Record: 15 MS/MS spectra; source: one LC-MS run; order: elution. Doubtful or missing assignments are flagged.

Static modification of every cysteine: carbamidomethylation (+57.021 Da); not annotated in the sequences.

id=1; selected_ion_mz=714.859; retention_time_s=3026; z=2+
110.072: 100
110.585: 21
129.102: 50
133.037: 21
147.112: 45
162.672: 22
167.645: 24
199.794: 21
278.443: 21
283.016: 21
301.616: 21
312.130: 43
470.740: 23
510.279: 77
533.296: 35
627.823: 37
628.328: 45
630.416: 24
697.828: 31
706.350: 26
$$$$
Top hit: unidentified

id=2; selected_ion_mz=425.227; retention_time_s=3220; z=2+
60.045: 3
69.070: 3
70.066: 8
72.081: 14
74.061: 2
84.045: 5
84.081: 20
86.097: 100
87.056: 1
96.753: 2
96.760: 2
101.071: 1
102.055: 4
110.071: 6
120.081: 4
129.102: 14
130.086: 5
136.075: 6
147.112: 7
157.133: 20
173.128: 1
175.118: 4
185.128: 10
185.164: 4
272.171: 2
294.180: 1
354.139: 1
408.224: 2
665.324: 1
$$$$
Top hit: LAEQNFK [low]
Fragment assignments:
84.045,imm E-18
84.081,imm K-17
86.097,imm L/I
87.056,imm N
101.071,imm Q
102.055,imm E
120.081,imm F
129.102,y1-18
130.086,y1-17
147.112,y1
157.133,a2
185.128,b2
294.180,y2
408.224,y3
665.324,y5

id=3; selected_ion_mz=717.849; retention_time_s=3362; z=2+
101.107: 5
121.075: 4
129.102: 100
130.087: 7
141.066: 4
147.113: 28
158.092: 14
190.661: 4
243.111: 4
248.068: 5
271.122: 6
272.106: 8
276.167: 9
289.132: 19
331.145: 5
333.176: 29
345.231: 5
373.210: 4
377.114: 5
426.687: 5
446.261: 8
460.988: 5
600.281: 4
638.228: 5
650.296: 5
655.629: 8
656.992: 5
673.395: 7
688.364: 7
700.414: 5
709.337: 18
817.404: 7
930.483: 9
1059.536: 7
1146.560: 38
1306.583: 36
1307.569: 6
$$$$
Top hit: no confident match

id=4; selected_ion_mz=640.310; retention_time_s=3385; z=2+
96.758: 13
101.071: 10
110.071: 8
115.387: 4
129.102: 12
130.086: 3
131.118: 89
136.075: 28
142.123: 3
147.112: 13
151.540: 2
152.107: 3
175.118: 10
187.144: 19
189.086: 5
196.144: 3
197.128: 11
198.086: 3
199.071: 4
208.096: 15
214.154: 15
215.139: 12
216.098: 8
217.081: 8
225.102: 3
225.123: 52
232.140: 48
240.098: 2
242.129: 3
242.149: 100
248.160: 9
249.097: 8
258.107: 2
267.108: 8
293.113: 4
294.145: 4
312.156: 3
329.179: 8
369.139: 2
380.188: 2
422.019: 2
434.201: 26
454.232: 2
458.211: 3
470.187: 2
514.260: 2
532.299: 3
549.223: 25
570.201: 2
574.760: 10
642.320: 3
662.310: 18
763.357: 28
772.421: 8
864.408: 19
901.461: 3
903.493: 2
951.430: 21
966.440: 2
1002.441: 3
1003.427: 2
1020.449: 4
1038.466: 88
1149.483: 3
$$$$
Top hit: no peptide assigned

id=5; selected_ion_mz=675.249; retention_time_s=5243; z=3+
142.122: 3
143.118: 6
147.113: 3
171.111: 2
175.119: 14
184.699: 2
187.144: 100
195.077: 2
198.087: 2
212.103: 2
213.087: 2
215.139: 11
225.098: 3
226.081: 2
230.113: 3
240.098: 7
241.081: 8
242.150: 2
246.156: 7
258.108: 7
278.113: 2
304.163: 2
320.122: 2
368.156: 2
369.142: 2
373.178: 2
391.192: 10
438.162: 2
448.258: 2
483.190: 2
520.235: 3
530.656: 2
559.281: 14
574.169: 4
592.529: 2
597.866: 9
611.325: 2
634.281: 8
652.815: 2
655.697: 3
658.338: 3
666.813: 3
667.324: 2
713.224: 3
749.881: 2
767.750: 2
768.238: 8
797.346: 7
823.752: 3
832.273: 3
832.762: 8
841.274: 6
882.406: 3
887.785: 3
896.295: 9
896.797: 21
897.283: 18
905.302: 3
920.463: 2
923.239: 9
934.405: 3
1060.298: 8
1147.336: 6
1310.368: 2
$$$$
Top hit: no reliable match

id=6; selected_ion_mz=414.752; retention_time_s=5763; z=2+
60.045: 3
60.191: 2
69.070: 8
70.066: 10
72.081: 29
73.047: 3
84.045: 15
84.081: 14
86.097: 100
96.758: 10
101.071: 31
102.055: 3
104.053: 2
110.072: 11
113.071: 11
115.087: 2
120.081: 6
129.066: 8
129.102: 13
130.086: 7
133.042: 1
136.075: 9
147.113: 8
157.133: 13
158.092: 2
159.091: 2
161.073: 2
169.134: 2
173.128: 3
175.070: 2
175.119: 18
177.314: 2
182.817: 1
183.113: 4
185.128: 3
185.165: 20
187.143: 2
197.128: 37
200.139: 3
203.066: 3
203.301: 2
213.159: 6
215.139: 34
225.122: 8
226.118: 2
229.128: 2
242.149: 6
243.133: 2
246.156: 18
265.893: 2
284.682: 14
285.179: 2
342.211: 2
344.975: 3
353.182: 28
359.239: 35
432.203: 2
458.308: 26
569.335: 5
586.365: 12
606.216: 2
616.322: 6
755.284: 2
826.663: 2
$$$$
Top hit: EIQVLAR [high]
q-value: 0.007
Protein match: RNA helicase (TRIADDRAFT_33552, B3SCV4)
Fragment assignments:
72.081,imm V
84.045,imm E-18
86.097,imm L/I
101.071,imm Q
102.055,a1
157.133,LA-28 internal
158.092,y1-17
175.119,y1
185.128,LA internal
185.165,VL-28 internal
213.159,VL internal
215.139,a2
225.122,b2-18
229.128,y2-17
242.149,IQ internal
243.133,b2
246.156,y2
342.211,y3-17
353.182,b3-18
359.239,y3
458.308,y4
569.335,y5-17
586.365,y5

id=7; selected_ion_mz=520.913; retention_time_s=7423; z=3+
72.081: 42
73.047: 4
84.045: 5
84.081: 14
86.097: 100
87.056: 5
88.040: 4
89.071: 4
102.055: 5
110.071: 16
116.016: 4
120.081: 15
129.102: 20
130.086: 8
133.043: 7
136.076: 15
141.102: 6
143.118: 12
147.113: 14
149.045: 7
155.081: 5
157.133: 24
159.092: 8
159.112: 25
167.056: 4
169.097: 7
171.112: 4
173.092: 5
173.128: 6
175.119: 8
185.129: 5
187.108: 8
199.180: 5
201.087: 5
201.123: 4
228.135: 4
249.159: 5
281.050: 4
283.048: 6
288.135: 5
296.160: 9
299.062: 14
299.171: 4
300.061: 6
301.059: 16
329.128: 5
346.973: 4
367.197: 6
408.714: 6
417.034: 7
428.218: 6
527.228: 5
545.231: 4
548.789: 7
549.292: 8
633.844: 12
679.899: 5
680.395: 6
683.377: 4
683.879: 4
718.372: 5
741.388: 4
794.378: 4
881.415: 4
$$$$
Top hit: AIWDGHSGSMGSVTR [low]
Fragment assignments:
72.081,imm V
86.097,imm L/I
88.040,imm D
110.071,imm H
157.133,a2
159.092,imm W
175.119,y1
185.129,b2
794.378,y8
881.415,y9

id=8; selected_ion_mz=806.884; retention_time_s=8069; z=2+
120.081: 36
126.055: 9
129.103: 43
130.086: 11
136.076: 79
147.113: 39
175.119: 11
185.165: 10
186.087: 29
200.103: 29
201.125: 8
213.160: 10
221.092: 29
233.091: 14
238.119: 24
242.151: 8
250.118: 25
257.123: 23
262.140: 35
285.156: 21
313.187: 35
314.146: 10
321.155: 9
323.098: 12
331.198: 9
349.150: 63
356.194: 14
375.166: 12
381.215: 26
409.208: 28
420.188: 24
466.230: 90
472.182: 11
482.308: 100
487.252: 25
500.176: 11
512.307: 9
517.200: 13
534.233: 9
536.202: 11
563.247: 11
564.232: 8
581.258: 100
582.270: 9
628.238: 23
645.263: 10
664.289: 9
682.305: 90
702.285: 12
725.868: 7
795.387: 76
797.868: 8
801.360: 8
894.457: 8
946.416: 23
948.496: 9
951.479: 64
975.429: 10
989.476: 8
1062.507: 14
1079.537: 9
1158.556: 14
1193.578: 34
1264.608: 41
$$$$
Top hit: no confident match

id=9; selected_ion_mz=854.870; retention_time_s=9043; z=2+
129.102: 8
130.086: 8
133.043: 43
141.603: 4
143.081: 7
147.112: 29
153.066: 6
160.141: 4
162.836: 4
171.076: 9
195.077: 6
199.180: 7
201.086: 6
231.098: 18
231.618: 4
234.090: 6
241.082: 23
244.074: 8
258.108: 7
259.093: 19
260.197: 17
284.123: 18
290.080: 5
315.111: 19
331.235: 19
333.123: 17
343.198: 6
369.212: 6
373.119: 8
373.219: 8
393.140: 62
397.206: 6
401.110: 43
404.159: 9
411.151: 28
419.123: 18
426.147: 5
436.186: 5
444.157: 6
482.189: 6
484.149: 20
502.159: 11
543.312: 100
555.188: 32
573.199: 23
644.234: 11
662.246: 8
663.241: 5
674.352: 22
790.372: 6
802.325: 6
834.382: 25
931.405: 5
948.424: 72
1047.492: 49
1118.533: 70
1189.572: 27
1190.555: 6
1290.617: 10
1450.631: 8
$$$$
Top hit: unidentified

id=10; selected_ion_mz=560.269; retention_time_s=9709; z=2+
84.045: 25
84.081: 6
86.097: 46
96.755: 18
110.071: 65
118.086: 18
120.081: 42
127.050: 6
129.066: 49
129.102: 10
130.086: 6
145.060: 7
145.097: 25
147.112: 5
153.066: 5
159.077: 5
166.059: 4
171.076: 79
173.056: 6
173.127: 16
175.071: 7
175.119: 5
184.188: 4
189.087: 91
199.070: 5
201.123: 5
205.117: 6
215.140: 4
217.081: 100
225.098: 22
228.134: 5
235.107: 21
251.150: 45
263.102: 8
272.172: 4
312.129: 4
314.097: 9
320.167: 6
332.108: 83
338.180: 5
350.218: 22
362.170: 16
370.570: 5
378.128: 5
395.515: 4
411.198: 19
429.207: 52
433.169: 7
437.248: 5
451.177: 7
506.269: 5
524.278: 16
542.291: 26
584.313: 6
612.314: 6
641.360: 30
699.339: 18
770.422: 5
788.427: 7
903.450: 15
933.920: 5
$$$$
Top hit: SEDSKDVSPR [very low]
Fragment assignments:
84.045,imm E-18
84.081,imm K-17
175.119,y1
189.087,a2
199.070,b2-18
217.081,b2
272.172,y2
314.097,b3-18
332.108,b3
770.422,y7-18
788.427,y7
903.450,y8

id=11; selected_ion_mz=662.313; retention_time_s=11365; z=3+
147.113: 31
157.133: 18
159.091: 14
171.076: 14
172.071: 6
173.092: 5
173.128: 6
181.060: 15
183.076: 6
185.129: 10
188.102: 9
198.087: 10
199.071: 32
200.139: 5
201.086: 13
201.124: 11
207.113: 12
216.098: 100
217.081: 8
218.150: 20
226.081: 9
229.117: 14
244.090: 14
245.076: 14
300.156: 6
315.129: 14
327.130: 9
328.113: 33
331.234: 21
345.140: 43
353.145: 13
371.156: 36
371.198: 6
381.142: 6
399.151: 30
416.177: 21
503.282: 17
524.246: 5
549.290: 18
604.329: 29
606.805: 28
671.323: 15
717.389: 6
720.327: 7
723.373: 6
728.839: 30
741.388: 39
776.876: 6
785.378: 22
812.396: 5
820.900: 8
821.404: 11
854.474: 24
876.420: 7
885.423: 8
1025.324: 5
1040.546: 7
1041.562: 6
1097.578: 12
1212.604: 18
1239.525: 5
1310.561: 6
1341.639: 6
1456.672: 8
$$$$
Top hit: unknown

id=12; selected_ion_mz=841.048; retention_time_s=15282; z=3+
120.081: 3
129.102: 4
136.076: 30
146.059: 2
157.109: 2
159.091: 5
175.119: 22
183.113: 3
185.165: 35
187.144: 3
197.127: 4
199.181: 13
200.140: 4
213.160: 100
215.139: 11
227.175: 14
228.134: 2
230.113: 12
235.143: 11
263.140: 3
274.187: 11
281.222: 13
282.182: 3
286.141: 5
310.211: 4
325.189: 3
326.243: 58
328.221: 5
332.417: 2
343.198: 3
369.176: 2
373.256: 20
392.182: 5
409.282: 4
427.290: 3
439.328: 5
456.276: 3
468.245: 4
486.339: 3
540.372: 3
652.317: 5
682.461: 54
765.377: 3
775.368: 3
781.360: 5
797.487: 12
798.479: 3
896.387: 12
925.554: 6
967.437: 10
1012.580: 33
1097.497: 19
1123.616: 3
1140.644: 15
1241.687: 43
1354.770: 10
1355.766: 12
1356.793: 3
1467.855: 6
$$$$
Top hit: YVEISNIGATDNNYADEGAYWR [high]
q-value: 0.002
Protein match: Angiotensin-converting enzyme (TRIADDRAFT_37492, B3RUA8)
Fragment assignments:
136.076,imm Y
157.109,y1-18
159.091,imm W
175.119,y1
235.143,a2
263.140,b2
392.182,b3
652.317,y5
781.360,y6
896.387,y7
967.437,y8
Likely also present: IVIITQSQDPVIVVR, charge 2, m/z 840.51; its peaks: b2 213.160, y2 274.187, b3 326.243, y3 373.256, b4 439.328, y4 486.339, b5 540.372, y6 682.461, y7 797.487, y9 1012.580, y11 1241.687, y12 1354.770, y13 1467.855

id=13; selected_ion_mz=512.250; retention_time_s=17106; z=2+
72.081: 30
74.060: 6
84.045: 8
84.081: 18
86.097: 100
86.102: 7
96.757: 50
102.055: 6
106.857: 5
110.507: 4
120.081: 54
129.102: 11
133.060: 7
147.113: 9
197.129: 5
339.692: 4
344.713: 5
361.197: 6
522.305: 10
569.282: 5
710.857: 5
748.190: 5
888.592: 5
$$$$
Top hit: unassigned

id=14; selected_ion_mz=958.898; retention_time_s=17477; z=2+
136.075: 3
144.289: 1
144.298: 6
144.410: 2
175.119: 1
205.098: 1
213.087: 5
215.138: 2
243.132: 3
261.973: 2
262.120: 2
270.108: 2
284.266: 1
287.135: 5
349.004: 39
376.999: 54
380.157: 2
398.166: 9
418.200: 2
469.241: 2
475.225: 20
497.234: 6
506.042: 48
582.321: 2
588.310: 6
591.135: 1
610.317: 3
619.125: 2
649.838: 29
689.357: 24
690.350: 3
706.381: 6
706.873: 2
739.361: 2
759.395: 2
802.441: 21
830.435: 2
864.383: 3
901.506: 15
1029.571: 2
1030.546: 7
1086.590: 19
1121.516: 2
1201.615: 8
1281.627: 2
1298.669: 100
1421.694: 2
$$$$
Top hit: unknown

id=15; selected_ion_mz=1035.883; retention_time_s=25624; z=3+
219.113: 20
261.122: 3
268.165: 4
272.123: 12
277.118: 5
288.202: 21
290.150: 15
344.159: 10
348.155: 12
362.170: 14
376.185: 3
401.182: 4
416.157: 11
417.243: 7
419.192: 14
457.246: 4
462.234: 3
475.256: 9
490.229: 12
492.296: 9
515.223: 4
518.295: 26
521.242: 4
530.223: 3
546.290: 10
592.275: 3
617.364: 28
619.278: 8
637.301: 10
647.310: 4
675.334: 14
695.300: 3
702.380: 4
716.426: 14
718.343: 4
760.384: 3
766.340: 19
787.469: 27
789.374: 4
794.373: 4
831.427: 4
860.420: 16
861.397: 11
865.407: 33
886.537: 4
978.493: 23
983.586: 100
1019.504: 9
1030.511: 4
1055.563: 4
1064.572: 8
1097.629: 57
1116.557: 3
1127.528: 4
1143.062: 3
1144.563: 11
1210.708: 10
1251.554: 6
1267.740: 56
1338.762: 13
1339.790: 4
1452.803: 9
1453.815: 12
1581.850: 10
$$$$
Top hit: unknown

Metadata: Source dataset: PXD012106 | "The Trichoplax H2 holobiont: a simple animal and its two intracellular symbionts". Organism: Trichoplax sp. H2. Metaproteomics of whole Trichoplax H2 animals hosting two intracellular bacterial symbionts. Pooled samples of 10 or 30 individuals were analysed to characterise symbiont physiology. No experimental contrast between conditions is designed. Sample conditions: material: whole animals. For digestion, trypsin was used. MS instrument: Q Exactive | fragmentation: HCD.